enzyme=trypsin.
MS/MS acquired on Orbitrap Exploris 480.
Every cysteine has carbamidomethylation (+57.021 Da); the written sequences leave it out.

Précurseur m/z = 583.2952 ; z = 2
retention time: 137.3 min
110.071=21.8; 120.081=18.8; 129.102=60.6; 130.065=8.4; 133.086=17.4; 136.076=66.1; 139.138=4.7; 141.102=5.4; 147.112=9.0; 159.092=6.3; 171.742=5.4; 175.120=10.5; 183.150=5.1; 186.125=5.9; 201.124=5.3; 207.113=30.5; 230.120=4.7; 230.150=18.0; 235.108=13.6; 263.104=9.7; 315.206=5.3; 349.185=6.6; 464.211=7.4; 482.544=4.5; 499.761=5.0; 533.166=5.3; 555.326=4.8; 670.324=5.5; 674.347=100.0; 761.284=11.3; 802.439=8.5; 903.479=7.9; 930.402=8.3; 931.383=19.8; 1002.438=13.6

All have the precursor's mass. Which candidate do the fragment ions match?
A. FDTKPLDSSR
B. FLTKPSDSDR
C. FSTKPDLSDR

Choice A (FDTKPLDSSR).

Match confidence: 0.99
Assignments: {"120.081": "imm. F", "175.120": "y1", "235.108": "a2", "263.104": "b2", "349.185": "y3", "464.211": "y4", "674.347": "y6", "802.439": "y7", "903.479": "y8"}